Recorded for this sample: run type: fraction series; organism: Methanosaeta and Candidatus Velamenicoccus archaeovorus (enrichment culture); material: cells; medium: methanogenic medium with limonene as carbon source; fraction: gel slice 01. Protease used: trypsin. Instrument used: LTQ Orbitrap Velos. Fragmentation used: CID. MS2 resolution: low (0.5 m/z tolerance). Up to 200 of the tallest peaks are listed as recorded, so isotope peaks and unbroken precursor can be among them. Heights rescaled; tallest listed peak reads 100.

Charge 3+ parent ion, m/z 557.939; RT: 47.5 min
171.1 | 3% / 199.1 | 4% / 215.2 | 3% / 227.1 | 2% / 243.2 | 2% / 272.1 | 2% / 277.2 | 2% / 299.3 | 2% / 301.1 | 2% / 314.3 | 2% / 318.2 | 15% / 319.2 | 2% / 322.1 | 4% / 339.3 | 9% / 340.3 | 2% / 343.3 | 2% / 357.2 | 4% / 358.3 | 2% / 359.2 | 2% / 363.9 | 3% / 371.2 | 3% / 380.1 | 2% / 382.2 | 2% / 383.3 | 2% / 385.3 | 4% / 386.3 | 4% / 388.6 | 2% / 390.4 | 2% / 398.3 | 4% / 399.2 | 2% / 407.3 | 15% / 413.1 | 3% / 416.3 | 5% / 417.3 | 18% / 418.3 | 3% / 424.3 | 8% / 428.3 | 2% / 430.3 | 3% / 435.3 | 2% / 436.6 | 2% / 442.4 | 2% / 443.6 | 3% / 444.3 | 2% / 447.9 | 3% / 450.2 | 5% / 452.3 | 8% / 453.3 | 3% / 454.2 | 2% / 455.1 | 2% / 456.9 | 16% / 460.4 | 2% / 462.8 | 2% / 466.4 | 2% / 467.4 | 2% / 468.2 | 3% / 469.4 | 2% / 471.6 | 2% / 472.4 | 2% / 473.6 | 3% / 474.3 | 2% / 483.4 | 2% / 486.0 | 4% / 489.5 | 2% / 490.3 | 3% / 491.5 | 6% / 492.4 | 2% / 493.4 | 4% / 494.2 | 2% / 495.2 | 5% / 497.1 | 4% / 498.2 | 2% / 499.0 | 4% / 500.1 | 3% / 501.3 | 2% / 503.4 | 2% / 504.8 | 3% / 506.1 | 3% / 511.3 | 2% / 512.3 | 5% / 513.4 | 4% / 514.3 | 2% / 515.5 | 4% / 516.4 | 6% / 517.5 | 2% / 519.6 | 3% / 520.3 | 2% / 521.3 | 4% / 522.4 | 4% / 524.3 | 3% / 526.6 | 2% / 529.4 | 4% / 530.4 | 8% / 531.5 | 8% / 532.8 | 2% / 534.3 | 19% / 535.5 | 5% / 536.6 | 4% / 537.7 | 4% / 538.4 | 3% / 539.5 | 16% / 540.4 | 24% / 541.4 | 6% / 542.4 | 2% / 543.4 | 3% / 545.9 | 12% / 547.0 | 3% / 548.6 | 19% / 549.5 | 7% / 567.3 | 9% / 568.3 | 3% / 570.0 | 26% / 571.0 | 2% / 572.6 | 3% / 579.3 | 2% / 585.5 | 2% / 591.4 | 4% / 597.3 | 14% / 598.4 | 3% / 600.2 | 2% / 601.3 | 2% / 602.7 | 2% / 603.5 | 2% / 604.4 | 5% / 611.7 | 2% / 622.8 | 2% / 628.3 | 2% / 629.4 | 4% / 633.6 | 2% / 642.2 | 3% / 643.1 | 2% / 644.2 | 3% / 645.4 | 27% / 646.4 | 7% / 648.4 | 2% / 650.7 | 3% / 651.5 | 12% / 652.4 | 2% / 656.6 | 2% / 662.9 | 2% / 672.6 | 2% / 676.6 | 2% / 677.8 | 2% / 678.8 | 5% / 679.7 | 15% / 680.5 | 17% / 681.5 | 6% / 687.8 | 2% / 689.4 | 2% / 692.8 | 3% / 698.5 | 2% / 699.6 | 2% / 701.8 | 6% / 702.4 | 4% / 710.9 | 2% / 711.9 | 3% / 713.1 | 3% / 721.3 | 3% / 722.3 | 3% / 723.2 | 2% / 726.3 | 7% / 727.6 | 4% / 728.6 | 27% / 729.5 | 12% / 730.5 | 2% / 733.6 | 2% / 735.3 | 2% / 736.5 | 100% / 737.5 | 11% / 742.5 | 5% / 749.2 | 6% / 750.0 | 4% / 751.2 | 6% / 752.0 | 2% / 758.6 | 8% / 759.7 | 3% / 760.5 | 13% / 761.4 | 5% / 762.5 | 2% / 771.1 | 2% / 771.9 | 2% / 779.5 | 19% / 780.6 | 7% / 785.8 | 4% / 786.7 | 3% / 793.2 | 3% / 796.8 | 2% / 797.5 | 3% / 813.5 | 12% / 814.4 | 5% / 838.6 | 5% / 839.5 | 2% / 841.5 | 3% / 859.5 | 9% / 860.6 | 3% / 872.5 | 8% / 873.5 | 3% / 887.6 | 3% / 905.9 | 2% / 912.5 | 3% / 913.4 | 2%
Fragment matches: 371.2 b4 | 407.3 y6^2 | 456.9 y7^2 | 534.3 b5 | 570.0 y9^2 | 597.3 y4 | 598.4 y4 isotope | 651.5 y10^2 | 726.3 y5 | 760.5 b7 | 761.4 b7 isotope | 813.5 y6 | 814.4 y6 isotope | 859.5 b8 | 860.6 b8 isotope | 912.5 y7 | 913.4 y7 isotope
Top hit: LGVTYPEVSEM[Oxidation]QFR [99%]
Chemical formula: C74H114N18O24S | Calculated mass: 1670.7974 Da | Intensity explained: 16% | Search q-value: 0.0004 | Measured neutral mass: 1670.795 Da | Order not shown by the fragments: L1-T4, P6-E7, M11-R14